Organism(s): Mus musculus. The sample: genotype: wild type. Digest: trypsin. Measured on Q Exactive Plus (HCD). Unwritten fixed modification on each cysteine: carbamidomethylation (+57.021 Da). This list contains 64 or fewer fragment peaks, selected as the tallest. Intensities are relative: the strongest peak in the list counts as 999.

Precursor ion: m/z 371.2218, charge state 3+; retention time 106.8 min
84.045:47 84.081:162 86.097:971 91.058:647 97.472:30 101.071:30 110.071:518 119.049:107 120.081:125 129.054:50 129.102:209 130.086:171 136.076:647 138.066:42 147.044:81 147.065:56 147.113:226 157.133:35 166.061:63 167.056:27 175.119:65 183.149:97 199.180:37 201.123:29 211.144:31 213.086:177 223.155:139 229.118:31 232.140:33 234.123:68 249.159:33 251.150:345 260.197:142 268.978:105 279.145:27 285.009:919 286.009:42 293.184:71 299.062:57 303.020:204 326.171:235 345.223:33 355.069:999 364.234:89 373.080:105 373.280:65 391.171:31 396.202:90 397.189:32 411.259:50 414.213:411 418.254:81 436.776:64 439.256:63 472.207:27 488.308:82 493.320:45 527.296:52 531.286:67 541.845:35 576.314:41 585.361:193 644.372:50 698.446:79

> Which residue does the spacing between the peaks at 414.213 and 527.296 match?
For a gap of 113.083, the match is leucine or isoleucine (L/I), with residue mass 113.084.

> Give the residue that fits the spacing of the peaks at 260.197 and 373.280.
Between the peaks lies a gap of 113.083, matching leucine or isoleucine (L/I), for which the residue mass is 113.084.

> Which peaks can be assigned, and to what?
- 86.097: Imm-L/I
- 136.076: Imm-Y
- 110.071: Imm-H
- 414.213: b3
- 326.171: internal IPD
- 147.113: y1
- 129.102: y1-H2O
- 585.361: y5
- 130.086: y1-NH3
- 84.081: Imm-K-NH3
- 260.197: y2
- 396.202: b3-H2O
- 364.234: internal LHI
- 488.308: y4
- 418.254: y7++
- 698.446: y6
- 293.184: y5++
- 373.280: y3
- 439.256: internal IPDI
- 527.296: b4
- 249.159: a2

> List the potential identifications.
YLHIPDIIK
Match confidence: 0.99

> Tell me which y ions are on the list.
y1, y2, y3, y4, y5, y6 and y7.

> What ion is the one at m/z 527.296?
m/z: 527.296 | Ion: b4 | Description: the first 4 residues (YLHI), charge 1+

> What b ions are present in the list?
b3 and b4.

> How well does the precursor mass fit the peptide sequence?
The m/z should be 371.2219 in theory, so the error is -0.1 ppm.